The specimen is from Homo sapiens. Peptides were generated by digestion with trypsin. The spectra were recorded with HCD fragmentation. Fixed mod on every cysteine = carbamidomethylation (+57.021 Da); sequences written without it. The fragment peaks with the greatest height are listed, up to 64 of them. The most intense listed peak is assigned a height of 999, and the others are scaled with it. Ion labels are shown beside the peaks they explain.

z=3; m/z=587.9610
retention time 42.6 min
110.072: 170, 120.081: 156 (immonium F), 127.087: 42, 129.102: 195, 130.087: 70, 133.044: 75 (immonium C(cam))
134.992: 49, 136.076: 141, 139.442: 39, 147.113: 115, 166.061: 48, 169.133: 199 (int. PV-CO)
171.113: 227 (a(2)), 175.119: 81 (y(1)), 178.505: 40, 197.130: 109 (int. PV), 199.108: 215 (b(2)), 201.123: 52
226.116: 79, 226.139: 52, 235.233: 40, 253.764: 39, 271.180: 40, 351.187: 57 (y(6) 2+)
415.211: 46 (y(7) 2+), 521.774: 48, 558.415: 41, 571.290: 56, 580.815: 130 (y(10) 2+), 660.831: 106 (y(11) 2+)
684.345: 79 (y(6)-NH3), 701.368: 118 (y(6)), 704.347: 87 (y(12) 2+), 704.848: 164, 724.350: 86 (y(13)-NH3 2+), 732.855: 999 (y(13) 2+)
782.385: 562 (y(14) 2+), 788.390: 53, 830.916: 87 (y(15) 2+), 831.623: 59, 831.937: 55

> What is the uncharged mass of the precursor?
It is 1760.861 Da, since (m/z − 1.00728) × 3 gives that value.

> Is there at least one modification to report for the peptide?
No, there is none to report.

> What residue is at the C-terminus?
R = arginine.

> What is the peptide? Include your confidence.
1) TPVGSCFLAQPESGRR: high, 99%

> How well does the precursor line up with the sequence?
A theoretical m/z of 587.9615 puts the error at -0.9 ppm.

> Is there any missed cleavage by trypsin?
1 missed: after R15.

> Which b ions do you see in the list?
b2.